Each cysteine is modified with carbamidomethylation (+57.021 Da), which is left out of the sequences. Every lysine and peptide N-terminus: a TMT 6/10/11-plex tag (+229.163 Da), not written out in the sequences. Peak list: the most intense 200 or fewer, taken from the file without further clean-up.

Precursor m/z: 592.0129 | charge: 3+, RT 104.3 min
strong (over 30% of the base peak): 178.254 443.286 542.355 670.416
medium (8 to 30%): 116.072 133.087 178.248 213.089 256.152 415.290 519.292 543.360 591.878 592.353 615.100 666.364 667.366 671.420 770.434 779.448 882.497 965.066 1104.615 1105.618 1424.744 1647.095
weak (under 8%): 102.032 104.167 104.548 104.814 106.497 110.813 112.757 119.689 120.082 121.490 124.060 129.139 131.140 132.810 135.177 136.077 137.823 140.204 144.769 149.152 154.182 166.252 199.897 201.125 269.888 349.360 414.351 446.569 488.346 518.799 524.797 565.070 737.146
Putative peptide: NVVQPDILFISGSR
Assignment confidence: 99%
Other contenders: none in contention
Mods: only the fixed ones | Elemental formula: C77[13C]4H133N20[15N]O23 | Calculated monoisotopic mass: 1772.9988 Da | Mass error: +10.2 ppm | Matched intensity: 35% | Bond coverage: 7 of 13 | Protein match: DNA binding domain protein, excisionase family (Dhaf_2009, B8FRD1) | Position in protein: 146-159 | Species: Desulfitobacterium hafniense
Annotated peaks:
120.082  imm(F)
129.139  reporter
131.140  reporter
415.290  a2
443.286  b2
519.292  y5
542.355  b3
543.360  b3 13C
666.364  y6
670.416  b4
671.420  b4 13C
779.448  y7
882.497  b6
1104.615  y10
1105.618  y10 13C

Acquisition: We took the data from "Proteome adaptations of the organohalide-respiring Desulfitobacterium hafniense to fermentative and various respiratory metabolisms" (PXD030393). Source species: Desulfitobacterium hafniense DCB-2. Sample details: strain: DCB-2; material: cells; extract: OFF-Gel peptide fraction; fraction: 08. The digesting enzyme was trypsin. For these measurements the instrument was Orbitrap Fusion Lumos and fragmentation was done by HCD.